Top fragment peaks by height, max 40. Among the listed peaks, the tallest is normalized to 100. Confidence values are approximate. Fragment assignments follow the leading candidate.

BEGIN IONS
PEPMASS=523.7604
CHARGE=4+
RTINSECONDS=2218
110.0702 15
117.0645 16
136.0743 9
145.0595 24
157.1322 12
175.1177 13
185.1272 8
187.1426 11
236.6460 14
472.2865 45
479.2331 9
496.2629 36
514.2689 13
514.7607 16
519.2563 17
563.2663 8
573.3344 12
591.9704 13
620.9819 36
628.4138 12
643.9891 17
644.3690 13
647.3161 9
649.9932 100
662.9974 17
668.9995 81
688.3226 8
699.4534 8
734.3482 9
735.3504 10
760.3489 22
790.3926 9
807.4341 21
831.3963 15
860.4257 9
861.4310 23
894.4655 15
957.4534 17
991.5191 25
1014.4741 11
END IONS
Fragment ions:
m/z 110.07: immonium H
m/z 117.06: a2
m/z 136.07: immonium Y
m/z 145.06: b2
m/z 175.12: y1
m/z 236.65: y4 2+
m/z 472.29: y4
m/z 496.26: y9 2+
m/z 519.26: precursor-H2O 4+
m/z 573.33: y5
m/z 591.97: y16 3+
m/z 620.98: y17 3+
m/z 644.37: y6
m/z 649.99: y18 3+
m/z 669.00: y19 3+
m/z 760.35: b15 2+
m/z 807.43: y7
m/z 894.47: y8
m/z 991.52: y9
Best hit: SGSSFRPSASHPSYATPSLR
Posterior probability: 0.99
PTMs: none; Precursor error: -0.4 ppm; Share of listed intensity explained: 68%; Cleavages seen: 11 of 19; Precursor neutral mass: 2091.012 Da; Residues whose order the peaks leave open: F5-H11, P17-L19

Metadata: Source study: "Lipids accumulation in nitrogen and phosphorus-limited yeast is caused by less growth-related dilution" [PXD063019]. The study's record names Yarrowia lipolytica and Rhodotorula toruloides. Conditions of this sample: strain: IFO0880; material: cells; method: label-free data-dependent acquisition, Orbitrap Fusion Lumos. The proteins had been digested by trypsin. Peptide fragmentation: HCD.